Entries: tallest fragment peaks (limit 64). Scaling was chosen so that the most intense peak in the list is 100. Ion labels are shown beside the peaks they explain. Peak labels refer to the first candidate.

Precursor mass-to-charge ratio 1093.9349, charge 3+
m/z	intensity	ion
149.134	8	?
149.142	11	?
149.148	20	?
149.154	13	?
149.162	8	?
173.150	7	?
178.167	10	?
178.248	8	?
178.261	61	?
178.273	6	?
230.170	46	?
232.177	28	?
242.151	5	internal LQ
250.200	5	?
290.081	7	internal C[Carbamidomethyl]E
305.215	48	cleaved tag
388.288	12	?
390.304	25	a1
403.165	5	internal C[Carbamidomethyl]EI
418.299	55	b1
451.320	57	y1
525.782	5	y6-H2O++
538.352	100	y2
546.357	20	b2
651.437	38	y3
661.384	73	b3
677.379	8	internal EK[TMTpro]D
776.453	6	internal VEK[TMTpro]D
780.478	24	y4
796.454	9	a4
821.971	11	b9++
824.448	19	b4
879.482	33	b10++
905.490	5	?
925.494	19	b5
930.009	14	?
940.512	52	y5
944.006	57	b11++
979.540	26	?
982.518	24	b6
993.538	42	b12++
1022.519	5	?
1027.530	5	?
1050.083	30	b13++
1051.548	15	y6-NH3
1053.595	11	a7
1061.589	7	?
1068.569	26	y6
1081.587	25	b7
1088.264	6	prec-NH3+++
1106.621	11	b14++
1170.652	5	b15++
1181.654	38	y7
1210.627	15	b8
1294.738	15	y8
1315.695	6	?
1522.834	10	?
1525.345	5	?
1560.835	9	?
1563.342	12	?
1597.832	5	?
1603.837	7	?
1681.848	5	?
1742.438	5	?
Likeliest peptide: [TMTpro]-LQDYTGVEK[TMTpro]DEVILQC[Carbamidomethyl]EISK[TMTpro] 99%
Mods: a TMTpro tag on the N-terminus, a TMTpro tag on K9, carbamidomethylation on C16 and a TMTpro tag on K20
Monoisotopic mass: 3278.7890 Da
Error: -1.9 ppm
Order not shown by the fragments: none

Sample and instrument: The analysed material came from Mus musculus. Sample details: material: heart. The peptides come from proteins digested with trypsin. Which instrument and fragmentation? Orbitrap Fusion Lumos and HCD.